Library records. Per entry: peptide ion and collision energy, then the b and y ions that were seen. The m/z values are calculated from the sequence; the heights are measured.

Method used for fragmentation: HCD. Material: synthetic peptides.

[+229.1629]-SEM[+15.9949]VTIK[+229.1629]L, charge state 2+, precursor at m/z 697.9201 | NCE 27
[317.20 20] b1
[446.24 36] b2
[489.36 37] y2
[593.28 14] b3
[602.44 17] y3
[632.37 100] b7 2+
[692.35 20] b4
[703.49 29] y4
[793.40 11] b5
[802.56 17] y5
[906.48 10] b6
[949.60 17] y6
[1078.64 6] y7

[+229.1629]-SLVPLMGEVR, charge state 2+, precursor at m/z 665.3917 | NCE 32
[175.12 38] y1
[274.19 80] y2
[317.20 24] b1
[430.29 48] b2
[460.25 4] y4
[529.35 100] b3
[591.29 4] y5
[739.49 20] b5
[801.43 78] y7
[870.53 10] b6
[900.50 17] y8
[927.55 8] b7
[1013.58 15] y9
[1056.60 42] b8

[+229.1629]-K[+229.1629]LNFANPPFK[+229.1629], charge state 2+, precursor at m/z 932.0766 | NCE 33
[376.28 32] y1
[516.83 3] b5 2+
[523.34 4] y2
[573.86 23] b6 2+
[587.43 19] b1
[620.40 15] y3
[622.38 6] b7 2+
[700.51 8] b2
[717.45 100] y4
[744.44 2] b9 2+
[831.49 12] y5
[902.53 6] y6
[961.62 10] b4
[1032.66 15] b5
[1049.60 14] y7
[1146.70 63] b6
[1163.64 4] y8
[1243.76 2] b7
[1276.73 6] y9
[1487.88 2] b9

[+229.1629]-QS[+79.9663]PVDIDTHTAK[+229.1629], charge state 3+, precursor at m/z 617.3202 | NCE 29
[343.21 36] y4 2+
[358.23 10] b1
[376.28 33] y1
[393.74 48] y5 2+
[447.31 59] y2
[451.25 6] y6 2+
[507.79 33] y7 2+
[525.23 15] b2
[548.36 100] y3
[565.31 8] y8 2+
[651.80 11] b9 2+
[663.37 41] y10 2+
[685.42 14] y4
[702.32 13] b10 2+
[721.35 8] b4
[786.47 5] y5
[836.38 20] b5
[901.49 5] y6
[949.46 4] b6
[1064.49 19] b7
[1165.53 4] b8

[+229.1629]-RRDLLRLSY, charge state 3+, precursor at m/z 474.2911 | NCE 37
[182.08 53] y1
[269.11 22] y2
[271.69 53] b2 2+
[329.20 22] b3 2+
[386.27 18] b1
[442.29 18] b5 2+
[518.30 10] y8 2+
[538.30 12] y4
[576.88 6] b7 2+
[651.38 22] y5
[764.47 100] y6
[879.49 53] y7

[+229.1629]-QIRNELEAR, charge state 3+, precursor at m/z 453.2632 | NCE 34
[175.12 42] y1
[244.65 1] y4 2+
[246.16 60] y2
[314.21 24] b3 2+
[358.23 31] b1
[371.23 7] b4 2+
[375.20 31] y3
[435.75 50] b5 2+
[444.24 6] y7 2+
[471.31 21] b2
[488.28 34] y4
[492.30 21] b6 2+
[500.78 9] y8 2+
[556.82 100] b7 2+
[592.34 34] b8 2+
[617.33 12] y5
[731.37 20] y6

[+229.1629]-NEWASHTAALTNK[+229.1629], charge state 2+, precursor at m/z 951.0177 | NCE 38
[344.21 46] b1
[376.28 35] y1
[473.26 100] b2
[490.32 32] y2
[591.37 70] y3
[659.34 64] b3
[704.45 49] y4
[730.37 60] b4
[775.49 40] y5
[817.40 53] b5
[846.52 54] y6
[947.57 46] y7
[954.46 23] b6
[1055.51 23] b7
[1084.63 29] y8
[1126.55 16] b8
[1171.66 31] y9
[1197.58 19] b9